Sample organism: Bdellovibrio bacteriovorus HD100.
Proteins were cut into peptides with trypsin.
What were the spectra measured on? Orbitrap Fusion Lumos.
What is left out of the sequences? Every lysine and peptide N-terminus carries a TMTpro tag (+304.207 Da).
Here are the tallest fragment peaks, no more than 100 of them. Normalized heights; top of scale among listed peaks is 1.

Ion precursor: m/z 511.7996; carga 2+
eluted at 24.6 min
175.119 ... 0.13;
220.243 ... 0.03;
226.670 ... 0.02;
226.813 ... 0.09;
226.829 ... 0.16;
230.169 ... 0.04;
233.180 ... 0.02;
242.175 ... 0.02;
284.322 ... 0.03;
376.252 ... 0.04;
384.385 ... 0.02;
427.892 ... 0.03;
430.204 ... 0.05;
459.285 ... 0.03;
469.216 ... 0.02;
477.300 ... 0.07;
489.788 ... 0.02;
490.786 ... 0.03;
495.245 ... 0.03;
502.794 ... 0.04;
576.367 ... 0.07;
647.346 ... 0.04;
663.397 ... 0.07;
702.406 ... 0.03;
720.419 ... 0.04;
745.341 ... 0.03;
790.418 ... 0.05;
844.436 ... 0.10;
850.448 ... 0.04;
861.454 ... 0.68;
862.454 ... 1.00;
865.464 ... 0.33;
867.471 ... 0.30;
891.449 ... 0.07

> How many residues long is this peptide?
Its length is 7 residues.

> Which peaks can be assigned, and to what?
y1 +R	175.119
y6	647.346
b1 +A	376.252
b2 +T	477.300
b3 +V	576.367
b4 +S	663.397
b5 +G	720.419
y4-NH3	430.204
b2-H2O	459.285
b5-H2O	702.406
parent-H2O²⁺	502.794

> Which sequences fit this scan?
#1 ATVSGQR | secure, 98%

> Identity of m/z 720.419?
The signal at m/z 720.419 corresponds to b5, namely the first 5 residues (ATVSG), charge 1+.